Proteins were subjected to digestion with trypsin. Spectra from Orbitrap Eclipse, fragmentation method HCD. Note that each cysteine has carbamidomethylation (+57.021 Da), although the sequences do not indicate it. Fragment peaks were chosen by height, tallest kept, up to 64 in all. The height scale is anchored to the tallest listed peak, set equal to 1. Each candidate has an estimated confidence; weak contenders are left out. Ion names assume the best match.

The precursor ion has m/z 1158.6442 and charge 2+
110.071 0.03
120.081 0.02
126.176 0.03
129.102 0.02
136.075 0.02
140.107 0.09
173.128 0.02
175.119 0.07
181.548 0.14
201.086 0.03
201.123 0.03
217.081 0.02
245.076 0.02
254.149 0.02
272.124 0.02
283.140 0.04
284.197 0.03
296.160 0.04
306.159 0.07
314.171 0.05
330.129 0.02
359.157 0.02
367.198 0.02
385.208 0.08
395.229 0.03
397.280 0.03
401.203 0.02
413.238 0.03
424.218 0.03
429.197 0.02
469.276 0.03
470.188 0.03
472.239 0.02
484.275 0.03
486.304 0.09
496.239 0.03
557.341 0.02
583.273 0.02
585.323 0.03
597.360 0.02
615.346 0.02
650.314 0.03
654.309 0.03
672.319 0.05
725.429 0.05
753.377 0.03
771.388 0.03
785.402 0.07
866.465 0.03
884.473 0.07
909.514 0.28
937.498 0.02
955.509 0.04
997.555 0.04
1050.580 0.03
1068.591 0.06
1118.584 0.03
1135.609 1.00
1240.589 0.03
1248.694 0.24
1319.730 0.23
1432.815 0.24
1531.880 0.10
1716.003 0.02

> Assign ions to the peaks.
175.119 (y1), 486.304 (y4), 557.341 (y5), 725.429 (y7), 909.514 (y9), 1135.609 (y11), 1248.694 (y12), 1319.730 (y13), 1432.815 (y14), 1531.880 (y15), 1716.003 (y16), 201.123 (b2), 401.203 (b4), 472.239 (b5), 785.402 (b7), 884.473 (b8), 997.555 (b9), 1068.591 (b10), 469.276 (y4-NH3), 1118.584 (y11-NH3), 254.149 (b3-H2O), 583.273 (b6-H2O), 866.465 (b8-H2O), 1050.580 (b10-H2O), 955.509 (b19-H2O^2), 173.128 (a2), 201.086 (internal AE), 272.124 (internal AEA), 284.197 (internal K(+56.03)V), 296.160 (internal EK(+56.03)-H2O), 314.171 (internal EK(+56.03)), 330.129 (internal EAE), 359.157 (internal SAEA), 367.198 (internal AEK(+56.03)-H2O), 385.208 (internal AEK(+56.03)), 395.229 (internal EK(+56.03)V-H2O), 397.280 (internal K(+56.03)VL), 413.238 (internal EK(+56.03)V), 424.218 (internal PSPAA), 484.275 (internal AEK(+56.03)V)

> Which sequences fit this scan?
* LSAEAEK(+56.03)VLALPEPSPAAPTLR: very likely

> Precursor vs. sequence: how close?
The deviation from the calculated m/z of 1158.6441 is +0.1 ppm.

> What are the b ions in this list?
b2, b4, b5, b7, b8, b9 and b10.

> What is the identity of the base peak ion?
m/z 1135.609: y11, the last 11 residues (PEPSPAAPTLR), charge 1+.

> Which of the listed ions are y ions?
y1, y4, y5, y7, y9, y11, y12, y13, y14, y15 and y16.